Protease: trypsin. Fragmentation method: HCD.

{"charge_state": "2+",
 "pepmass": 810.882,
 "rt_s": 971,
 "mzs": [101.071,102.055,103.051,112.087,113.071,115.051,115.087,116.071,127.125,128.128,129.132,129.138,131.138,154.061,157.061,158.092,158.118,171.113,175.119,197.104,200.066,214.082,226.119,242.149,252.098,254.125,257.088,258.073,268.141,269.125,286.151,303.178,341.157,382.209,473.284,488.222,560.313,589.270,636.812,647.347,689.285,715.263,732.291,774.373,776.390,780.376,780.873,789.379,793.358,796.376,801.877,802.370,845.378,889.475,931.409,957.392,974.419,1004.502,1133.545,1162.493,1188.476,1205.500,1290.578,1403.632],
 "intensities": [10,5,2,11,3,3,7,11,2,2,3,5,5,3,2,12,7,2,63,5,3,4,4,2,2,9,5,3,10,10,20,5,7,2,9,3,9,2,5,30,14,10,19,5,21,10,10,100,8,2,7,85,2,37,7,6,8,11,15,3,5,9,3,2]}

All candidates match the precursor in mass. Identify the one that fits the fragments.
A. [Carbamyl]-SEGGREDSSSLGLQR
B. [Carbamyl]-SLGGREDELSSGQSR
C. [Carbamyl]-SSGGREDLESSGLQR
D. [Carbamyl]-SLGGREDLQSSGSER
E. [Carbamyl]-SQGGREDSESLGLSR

Select C ([Carbamyl]-SSGGREDLESSGLQR). A count of matched b and y ions gives 4 for A, 1 for B, 14 for C, 1 for D and 1 for E.

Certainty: high, 99%
Peak annotations:
ion	m/z
prec-NH3++	802.370
y(1)	175.119
y(8)	889.475
y(6)	647.347
y(7)	776.390
y(2)-NH3	286.151
b(7)	732.291
y(10)	1133.545
y(1)-NH3	158.092
imm R-NH3	112.087
y(9)	1004.502
b(7)-NH3	715.263
imm Q	101.071
y(5)	560.313
y(4)	473.284
b(12)	1205.500
b(9)	974.419
prec-H2O++	801.877
b(9)-NH3	957.392
y(2)	303.178
imm E	102.055
b(3)-H2O	257.088
y(11)-NH3++	636.812
b(12)-NH3	1188.476
b(5)	488.222
internal GG	115.051
b(2)-H2O	200.066
internal GL	171.113
a(1)	103.051
b(8)	845.378
internal LQ	242.149